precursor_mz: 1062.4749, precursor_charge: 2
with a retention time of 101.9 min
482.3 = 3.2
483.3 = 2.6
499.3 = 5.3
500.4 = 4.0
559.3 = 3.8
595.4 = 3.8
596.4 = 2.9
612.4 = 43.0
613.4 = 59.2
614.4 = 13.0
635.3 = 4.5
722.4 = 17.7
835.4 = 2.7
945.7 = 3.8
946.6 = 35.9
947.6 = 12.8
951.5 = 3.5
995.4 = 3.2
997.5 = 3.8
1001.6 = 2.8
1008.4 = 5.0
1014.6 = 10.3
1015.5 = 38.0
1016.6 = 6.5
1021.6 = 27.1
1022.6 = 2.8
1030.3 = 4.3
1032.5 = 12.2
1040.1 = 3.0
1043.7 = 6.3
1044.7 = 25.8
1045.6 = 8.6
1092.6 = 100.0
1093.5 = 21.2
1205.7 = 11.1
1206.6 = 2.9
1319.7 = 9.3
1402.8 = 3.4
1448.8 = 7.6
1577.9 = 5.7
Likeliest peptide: QAM(ox)SLEENLPC(cam)ISC(cam)VSNR - 99%
Backbone bonds with an ion: 9 of 17
Protein match: Plexin-B2 (PLXNB2, O15031)
Residues: 617-634
Protein's organism: Homo sapiens
Stretches of unproven order: Q1-L5, C14-R18
Ions assigned: {"y9": 1092.6, "b9-NH3": 1015.5, "y9 M+1": 1093.5, "y6": 722.4, "b9": 1032.5, "y10": 1205.7, "b9-H2O": 1014.6, "y11": 1319.7, "y12": 1448.8, "b9-NH3 M+1": 1016.6, "y13": 1577.9, "y5": 635.3, "b12": 1402.8, "y8": 995.4, "y10 M+1": 1206.6, "y7": 835.4}

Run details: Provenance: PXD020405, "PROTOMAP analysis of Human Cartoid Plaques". Origin (species): Homo sapiens. Recorded for this sample: material: carotid atherosclerotic plaque tissue; clinical group: carotid atherosclerosis; method: SDS-PAGE in-gel tryptic digest, label-free LC-MS/MS; fraction: gel band 2. Enzyme used for proteolysis: trypsin. Ion dissociation was performed by CID. The fragment scans are low resolution (about ±0.5 m/z).